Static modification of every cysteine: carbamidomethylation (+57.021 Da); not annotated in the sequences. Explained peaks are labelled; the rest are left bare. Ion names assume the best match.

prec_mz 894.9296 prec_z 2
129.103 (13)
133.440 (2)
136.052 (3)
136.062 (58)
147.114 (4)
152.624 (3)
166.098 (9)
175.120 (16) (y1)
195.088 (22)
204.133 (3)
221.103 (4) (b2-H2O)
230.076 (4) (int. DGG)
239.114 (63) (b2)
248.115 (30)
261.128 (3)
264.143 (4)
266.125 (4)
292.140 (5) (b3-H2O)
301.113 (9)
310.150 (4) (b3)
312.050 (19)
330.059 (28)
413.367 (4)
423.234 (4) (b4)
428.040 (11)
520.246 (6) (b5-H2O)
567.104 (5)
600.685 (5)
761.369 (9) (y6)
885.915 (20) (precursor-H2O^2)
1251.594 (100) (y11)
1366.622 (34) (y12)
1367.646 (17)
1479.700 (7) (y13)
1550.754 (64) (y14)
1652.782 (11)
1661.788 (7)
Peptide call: HTAIDGGTFQNEITER
Confidence: 90%
Modifications: none | Chemical formula: C75H117N23O28 | Cleavages seen: 6 of 15 | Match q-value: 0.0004 | Neutral mass: 1787.845 Da

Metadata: Runs appear to be phosphoproteomic analyses (HAMMOC phosphopeptide enrichment) of Klebsiella pneumoniae and a magA-related sample. Digest: trypsin.